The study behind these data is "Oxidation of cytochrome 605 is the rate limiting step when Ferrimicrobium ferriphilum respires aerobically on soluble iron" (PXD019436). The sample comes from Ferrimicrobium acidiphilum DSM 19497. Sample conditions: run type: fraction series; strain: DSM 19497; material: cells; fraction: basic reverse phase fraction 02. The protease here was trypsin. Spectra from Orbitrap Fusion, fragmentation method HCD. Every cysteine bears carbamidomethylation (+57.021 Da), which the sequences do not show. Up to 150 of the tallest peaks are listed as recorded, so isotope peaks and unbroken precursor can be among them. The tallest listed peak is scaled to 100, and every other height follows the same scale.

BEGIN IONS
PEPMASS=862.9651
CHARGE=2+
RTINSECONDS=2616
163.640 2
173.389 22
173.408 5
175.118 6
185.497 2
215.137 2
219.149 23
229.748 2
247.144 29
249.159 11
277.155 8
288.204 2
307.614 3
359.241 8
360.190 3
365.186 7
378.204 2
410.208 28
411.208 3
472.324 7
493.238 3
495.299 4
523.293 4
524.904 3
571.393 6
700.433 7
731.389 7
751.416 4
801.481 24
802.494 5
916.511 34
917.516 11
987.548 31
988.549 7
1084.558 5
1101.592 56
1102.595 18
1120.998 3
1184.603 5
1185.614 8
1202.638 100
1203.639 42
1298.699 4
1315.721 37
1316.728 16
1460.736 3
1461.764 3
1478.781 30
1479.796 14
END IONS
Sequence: FVYLTNADTEVLALR 99%
Mass error: +0.7 ppm
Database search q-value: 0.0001
Protein match: Aerobic cobaltochelatase subunit CobN (cobN, A0A0D8FQX3)
Taxon: Ferrimicrobium acidiphilum
Measured neutral mass: 1723.916 Da
Order taken from the database: F1-V2
Fragment assignments:
175.118,y1 +R
288.204,y2 +L
359.241,y3 +A
472.324,y4 +L
571.393,y5 +V
700.433,y6 +E
801.481,y7 +T
916.511,y8 +D
987.548,y9 +A
1101.592,y10 +N
1202.638,y11 +T
1315.721,y12 +L
1478.781,y13 +Y
247.144,b2 +FV
410.208,b3 +Y
523.293,b4 +L
1084.558,y10-NH3
1185.614,y11-NH3
1298.699,y12-NH3
1461.764,y13-NH3
731.389,y13-NH3++
219.149,a2
495.299,a4
215.137,int(LT)
249.159,int(YL-CO)
277.155,int(YL)
360.190,int(YLT-H2O)
378.204,int(YLT)
411.208,b3 isotope
917.516,y8 isotope
988.549,y9 isotope
1102.595,y10 isotope
1203.639,y11 isotope
1316.728,y12 isotope
1479.796,y13 isotope